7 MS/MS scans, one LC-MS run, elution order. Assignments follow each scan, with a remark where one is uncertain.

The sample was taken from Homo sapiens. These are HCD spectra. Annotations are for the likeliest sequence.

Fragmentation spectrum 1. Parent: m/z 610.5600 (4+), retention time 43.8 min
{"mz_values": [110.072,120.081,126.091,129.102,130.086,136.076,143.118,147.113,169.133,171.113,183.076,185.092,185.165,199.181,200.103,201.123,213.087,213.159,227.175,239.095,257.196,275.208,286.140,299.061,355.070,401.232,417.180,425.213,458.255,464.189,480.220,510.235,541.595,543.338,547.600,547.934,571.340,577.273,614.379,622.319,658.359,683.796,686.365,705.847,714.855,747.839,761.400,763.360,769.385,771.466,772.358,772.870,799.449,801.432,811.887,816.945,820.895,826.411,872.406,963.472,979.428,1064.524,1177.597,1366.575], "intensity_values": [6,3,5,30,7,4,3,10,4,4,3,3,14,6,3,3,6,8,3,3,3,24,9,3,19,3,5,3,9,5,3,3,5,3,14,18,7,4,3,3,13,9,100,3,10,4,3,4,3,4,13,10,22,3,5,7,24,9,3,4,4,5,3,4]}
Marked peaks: y1 at 147.113; y2 at 275.208; y5 at 622.319; y6 at 769.385; y7 at 826.411; y8 at 963.472; y9 at 1064.524; y10 at 1177.597; y13^2 at 714.855; y15^2 at 820.895; y15^3 at 547.600; b3 at 401.232; b3^2 at 201.123; b4 at 458.255; b5 at 571.340; b6 at 686.365; b7 at 799.449; y1-H2O at 129.102; y1-NH3 at 130.086; y2-H2O at 257.196; y13-H2O^2 at 705.847; y14-H2O^2 at 763.360; y15-H2O^2 at 811.887; internal GL-CO at 143.118; internal GL at 171.113; internal PD-CO at 185.092; internal PD at 213.087; internal GLD at 286.140; internal MGLD at 417.180; internal PDGGH at 464.189; internal PDGGHL at 577.273; imm. H at 110.072; imm. F at 120.081; y15^3 iso1 at 547.934
Proposed peptides: {"RIMGLDLPDGGHLTHGFMTDKK": "secure"}

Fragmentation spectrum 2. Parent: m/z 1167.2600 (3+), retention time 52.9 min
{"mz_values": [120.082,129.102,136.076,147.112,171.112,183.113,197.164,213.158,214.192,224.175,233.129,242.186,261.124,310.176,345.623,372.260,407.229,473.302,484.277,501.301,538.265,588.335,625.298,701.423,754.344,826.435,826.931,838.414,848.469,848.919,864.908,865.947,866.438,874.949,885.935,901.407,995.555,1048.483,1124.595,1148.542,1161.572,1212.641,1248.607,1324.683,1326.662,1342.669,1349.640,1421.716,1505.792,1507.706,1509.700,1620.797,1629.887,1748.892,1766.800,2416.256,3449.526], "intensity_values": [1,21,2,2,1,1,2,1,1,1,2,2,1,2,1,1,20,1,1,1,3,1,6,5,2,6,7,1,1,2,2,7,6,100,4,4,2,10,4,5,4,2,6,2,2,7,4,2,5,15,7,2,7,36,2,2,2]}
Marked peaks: y1 at 147.112; y2 at 310.176; y3 at 407.229; y4 at 538.265; y5 at 625.298; y6 at 754.344; y7 at 901.407; y8 at 1048.483; y9 at 1161.572; y10 at 1248.607; y11 at 1349.640; y13 at 1507.706; y14 at 1620.797; y15 at 1748.892; y15^2 at 874.949; y1-H2O at 129.102; y4-NH3^2 at 261.124; y15-H2O^2 at 865.947; y15-NH3^2 at 866.438; internal KI-CO at 214.192; internal KI at 242.186; imm. F at 120.082; imm. Y at 136.076
Proposed peptides: {"LPDGGHLTHGFM(+15.99)TDKKKISATSIFFESMPYK": "probable"}

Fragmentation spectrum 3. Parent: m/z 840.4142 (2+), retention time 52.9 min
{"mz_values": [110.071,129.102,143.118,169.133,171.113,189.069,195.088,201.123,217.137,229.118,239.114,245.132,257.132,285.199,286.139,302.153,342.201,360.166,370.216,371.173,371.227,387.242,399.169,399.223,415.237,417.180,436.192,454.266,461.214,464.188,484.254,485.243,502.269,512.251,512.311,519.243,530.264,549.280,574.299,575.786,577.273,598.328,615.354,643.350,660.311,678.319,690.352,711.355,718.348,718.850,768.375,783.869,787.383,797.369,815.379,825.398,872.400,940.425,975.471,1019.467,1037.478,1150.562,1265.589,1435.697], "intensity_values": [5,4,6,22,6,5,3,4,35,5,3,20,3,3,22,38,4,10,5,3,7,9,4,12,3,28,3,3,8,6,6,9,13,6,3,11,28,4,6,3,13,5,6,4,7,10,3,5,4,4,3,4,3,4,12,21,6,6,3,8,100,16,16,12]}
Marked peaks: y3 at 360.166; y4 at 461.214; y5 at 574.299; y6 at 711.355; y7 at 768.375; y8 at 825.398; y9 at 940.425; y10 at 1037.478; y10^2 at 519.243; y11 at 1150.562; y11^2 at 575.786; y12 at 1265.589; y14 at 1435.697; y14^2 at 718.348; y15^2 at 783.869; b2 at 245.132; b3 at 302.153; b4 at 415.237; b5 at 530.264; b6 at 643.350; y10-H2O at 1019.467; b5-H2O at 512.251; a2 at 217.137; a4 at 387.242; a5 at 502.269; a6 at 615.354; internal GL-CO at 143.118; internal GL at 171.113; internal MG at 189.069; internal GH at 195.088; internal LD-CO at 201.123; internal LD at 229.118; internal TH at 239.114; internal GLD at 286.139; internal LDL at 342.201; internal GLDL at 399.223; internal MGLD at 417.180; internal PDGGH at 464.188; internal PDGGHL at 577.273; imm. H at 110.071; y14^2 iso1 at 718.850
Proposed peptides: {"IMGLDLPDGGHLTHGF": "secure"}

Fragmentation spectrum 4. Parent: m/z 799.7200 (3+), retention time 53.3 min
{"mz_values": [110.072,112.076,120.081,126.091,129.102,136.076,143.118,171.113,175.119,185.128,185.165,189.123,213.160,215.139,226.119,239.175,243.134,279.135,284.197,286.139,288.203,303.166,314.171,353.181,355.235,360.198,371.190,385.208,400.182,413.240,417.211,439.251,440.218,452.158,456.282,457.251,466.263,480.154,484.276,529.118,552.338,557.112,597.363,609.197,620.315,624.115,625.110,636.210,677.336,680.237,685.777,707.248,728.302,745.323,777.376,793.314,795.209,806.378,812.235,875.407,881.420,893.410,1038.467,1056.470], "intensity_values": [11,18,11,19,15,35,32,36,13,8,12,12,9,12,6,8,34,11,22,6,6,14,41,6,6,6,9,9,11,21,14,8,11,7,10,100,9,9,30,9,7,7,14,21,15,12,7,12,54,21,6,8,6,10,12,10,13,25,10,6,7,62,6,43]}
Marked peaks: y1 at 175.119; y3 at 360.198; y4 at 457.251; y5 at 620.315; y6 at 677.336; y7 at 806.378; y8 at 893.410; y9 at 1056.470; b2 at 213.160; b4 at 413.240; y8-H2O at 875.407; y9-H2O at 1038.467; a2 at 185.165; internal LEA at 314.171; internal EALG at 371.190; imm. K(ac)-NH3 at 126.091; imm. Y at 136.076; imm. K(ac) at 143.118
Proposed peptides: {"VLEALGSC(+57.02)LNNK(+42.01)YSEGYPGQR": "favoured", "(+42.01)-VLEALGSC(+57.02)LNNKYSEGYPGQR": "outside chance"}
Same sequence; the site is what is uncertain.

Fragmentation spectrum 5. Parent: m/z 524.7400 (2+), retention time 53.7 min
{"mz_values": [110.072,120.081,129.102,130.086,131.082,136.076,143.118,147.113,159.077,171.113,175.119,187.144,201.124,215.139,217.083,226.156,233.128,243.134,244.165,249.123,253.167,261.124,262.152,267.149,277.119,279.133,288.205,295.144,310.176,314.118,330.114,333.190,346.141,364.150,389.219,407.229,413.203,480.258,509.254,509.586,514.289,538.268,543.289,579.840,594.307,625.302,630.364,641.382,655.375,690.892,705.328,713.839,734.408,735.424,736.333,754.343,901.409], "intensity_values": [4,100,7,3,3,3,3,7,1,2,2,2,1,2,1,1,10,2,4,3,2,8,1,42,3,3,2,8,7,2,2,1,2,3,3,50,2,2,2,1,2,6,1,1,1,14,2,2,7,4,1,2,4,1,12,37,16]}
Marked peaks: y1 at 147.113; y2 at 310.176; y3 at 407.229; y4 at 538.268; y5 at 625.302; y6 at 754.343; y7 at 901.409; b2 at 295.144; y1-H2O at 129.102; y1-NH3 at 130.086; y3-H2O at 389.219; y4-NH3^2 at 261.124; y6-H2O at 736.333; a2 at 267.149; internal ES at 217.083; internal FE-CO at 249.123; internal FE at 277.119; internal FES-H2O at 346.141; internal FES at 364.150; imm. F at 120.081; imm. Y at 136.076
Proposed peptides: {"FFESMPYK": "probable"}

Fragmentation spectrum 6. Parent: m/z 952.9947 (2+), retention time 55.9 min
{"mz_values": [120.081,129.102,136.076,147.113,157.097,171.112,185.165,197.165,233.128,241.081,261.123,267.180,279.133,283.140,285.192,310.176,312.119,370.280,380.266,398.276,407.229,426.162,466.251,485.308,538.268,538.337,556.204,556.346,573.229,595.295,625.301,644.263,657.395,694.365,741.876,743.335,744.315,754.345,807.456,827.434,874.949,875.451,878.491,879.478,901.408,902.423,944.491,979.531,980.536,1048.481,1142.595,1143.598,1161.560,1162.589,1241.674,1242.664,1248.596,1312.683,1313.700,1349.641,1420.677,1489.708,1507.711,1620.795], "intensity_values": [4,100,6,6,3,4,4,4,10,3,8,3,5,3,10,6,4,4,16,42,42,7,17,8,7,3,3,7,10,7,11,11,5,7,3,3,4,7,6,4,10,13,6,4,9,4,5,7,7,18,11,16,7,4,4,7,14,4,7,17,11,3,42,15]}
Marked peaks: y1 at 147.113; y2 at 310.176; y3 at 407.229; y4 at 538.268; y5 at 625.301; y6 at 754.345; y7 at 901.408; y8 at 1048.481; y9 at 1161.560; y10 at 1248.596; y11 at 1349.641; y12 at 1420.677; y13 at 1507.711; y14 at 1620.795; y1-H2O at 129.102; y13-H2O at 1489.708; p-NH3^2 at 944.491; imm. F at 120.081; imm. Y at 136.076
Proposed peptides: {"KRISATSIFFESMPYK": "probable"}

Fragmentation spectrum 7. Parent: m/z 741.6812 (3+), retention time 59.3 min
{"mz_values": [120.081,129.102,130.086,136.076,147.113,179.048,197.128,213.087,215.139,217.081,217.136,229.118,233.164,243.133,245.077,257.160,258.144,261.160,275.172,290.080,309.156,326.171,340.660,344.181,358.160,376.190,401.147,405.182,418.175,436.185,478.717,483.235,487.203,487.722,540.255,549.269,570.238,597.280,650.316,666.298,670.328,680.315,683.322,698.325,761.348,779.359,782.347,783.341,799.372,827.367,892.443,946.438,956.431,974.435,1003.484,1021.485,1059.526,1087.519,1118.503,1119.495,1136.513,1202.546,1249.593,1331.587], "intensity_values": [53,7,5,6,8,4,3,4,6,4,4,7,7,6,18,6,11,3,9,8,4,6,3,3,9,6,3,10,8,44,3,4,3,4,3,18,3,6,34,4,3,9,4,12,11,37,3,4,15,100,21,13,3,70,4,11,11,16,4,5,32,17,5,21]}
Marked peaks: y1 at 147.113; y3 at 436.185; y4 at 549.269; y5 at 650.316; y6 at 779.359; y7 at 892.443; y8 at 1021.485; y9 at 1136.513; y10 at 1249.593; b3 at 483.235; b4 at 540.255; b5 at 597.280; b6 at 698.325; b7 at 827.367; b8 at 974.435; b8^2 at 487.722; b9 at 1087.519; b10 at 1202.546; b11 at 1331.587; b11^2 at 666.298; y1-H2O at 129.102; y1-NH3 at 130.086; y2-H2O at 258.144; y3-H2O at 418.175; y6-H2O at 761.348; y8-H2O at 1003.484; y9-H2O at 1118.503; y9-NH3 at 1119.495; b6-H2O at 680.315; b6-H2O^2 at 340.660; b7-H2O^2 at 405.182; b8-H2O at 956.431; b8-H2O^2 at 478.717; a6 at 670.328; a7 at 799.372; a8 at 946.438; a9 at 1059.526; internal TL-H2O at 197.128; internal TL at 215.139; internal DE-CO at 217.081; internal ID at 229.118; internal FI-CO at 233.164; internal EL at 243.133; internal DE at 245.077; internal FI at 261.160; internal C(+57.02)Q(+0.98) at 290.080; internal LET-H2O at 326.171; internal LET at 344.181; internal IDE at 358.160; internal DELE at 487.203; imm. F at 120.081; imm. Y at 136.076
Proposed peptides: {"RYYGGTEFIDELETLC(+57.02)Q(+0.98)K": "secure"}